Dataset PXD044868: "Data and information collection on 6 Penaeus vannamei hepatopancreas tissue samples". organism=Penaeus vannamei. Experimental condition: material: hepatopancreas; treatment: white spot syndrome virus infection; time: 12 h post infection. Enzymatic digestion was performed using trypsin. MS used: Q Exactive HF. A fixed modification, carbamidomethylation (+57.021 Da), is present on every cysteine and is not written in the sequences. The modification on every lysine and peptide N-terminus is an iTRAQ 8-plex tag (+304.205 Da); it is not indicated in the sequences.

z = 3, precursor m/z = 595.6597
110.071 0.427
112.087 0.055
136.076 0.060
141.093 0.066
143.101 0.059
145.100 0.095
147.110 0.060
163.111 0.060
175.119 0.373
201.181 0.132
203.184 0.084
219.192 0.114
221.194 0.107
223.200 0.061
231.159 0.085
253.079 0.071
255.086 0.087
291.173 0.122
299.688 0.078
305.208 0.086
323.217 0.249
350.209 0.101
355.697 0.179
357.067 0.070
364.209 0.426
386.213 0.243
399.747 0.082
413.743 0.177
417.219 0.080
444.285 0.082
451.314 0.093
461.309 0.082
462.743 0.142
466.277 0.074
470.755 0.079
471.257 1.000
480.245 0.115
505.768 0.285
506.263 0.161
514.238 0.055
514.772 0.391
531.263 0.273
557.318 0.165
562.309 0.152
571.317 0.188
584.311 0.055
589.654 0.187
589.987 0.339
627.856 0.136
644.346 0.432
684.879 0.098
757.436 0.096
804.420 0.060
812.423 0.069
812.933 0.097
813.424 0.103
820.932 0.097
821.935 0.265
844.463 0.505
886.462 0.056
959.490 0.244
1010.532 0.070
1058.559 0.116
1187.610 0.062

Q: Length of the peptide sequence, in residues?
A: Length: 12 residues.

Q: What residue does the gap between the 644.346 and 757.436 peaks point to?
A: Measured gap 113.090 versus residue mass 113.084: a match to leucine or isoleucine (L/I).

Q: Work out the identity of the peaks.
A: 175.12 = y1, 417.22 = y3, 531.26 = y4, 644.35 = y5, 757.44 = y6, 844.46 = y7, 959.49 = y8, 480.25 = y8^2+, 1058.56 = y9, 1187.61 = y10, 461.31 = b1, 231.16 = b1^2+, 299.69 = b2^2+, 364.21 = b3^2+, 413.74 = b4^2+, 471.26 = b5^2+, 514.77 = b6^2+, 571.32 = b7^2+, 627.86 = b8^2+, 684.88 = b9^2+, 514.24 = y4-17, 291.17 = b2-17^2+, 355.70 = b3-17^2+, 462.74 = b5-17^2+, 1010.53 = b6-18, 505.77 = b6-18^2+, 506.26 = b6-17^2+, 562.31 = b7-18^2+, 589.65 = prec-18^3+, 589.99 = prec-17^3+, 110.07 = H immonium, 112.09 = R-17 immonium

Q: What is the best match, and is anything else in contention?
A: RHEVDSILNNQR, secure, 99%

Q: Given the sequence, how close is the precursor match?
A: Taking 595.6605 as the calculated m/z, the error equals -1.3 ppm.

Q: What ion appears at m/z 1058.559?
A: The m/z 1058.559 peak is y9, meaning the last 9 residues (VDSILNNQR), charge 1+.